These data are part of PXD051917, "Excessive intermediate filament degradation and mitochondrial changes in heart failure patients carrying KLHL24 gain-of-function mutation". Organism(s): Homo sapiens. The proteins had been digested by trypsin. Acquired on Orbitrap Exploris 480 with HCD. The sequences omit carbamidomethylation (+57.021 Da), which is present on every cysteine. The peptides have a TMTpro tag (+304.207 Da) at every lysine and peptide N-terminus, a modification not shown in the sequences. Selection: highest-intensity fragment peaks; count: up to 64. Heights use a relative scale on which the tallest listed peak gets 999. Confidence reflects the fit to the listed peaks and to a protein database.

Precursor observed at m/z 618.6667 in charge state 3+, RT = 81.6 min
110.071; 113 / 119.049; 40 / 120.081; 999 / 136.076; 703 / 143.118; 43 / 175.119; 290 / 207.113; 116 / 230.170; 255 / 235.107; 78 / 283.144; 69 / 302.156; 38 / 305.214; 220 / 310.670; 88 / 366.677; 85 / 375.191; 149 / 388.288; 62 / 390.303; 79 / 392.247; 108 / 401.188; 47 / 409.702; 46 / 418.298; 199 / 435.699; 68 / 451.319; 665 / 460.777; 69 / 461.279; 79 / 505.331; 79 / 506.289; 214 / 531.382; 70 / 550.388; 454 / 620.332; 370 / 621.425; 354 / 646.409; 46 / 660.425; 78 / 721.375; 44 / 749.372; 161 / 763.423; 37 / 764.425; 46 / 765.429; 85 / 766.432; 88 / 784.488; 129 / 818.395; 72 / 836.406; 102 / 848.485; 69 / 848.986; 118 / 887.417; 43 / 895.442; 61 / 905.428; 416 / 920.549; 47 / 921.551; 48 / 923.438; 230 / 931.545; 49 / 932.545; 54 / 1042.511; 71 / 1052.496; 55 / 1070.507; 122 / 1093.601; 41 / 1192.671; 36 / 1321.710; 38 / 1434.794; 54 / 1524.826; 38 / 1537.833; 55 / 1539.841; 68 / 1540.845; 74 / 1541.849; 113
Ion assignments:
| m/z | ion |
|---|---|
| 451.319 | y1+ |
| 550.388 | y2+ |
| 621.425 | y3+ |
| 784.488 | y4+ |
| 392.247 | b1+ |
| 506.289 | b2+ |
| 620.332 | b3+ |
| 749.372 | b4+ |
| 836.406 | b5+ |
| 923.438 | b6+ |
| 1070.507 | b7+ |
| 818.395 | b5-H2O+ |
| 905.428 | b6-H2O+ |
| 1052.496 | b7-H2O+ |
| 721.375 | a4+ |
| 895.442 | a6+ |
| 1042.511 | a7+ |
| 207.113 | internal SF-CO |
| 235.107 | internal SF |
| 120.081 | Imm-F |
| 136.076 | Imm-Y |
| 305.214 | whole tag |
First choice: SNNESSFYAVK, 99%
Mods: only the fixed ones
Formula: C70[13C]14H130N16[15N]4O26
Calculated monoisotopic mass: 1852.9816 Da
Precursor mass error: -1.8 ppm
From protein: Pre-mRNA-processing factor 39 (PRPF39, Q86UA1)
Residues: 487-497
Taxon: Homo sapiens
Observed mass: 1852.978 Da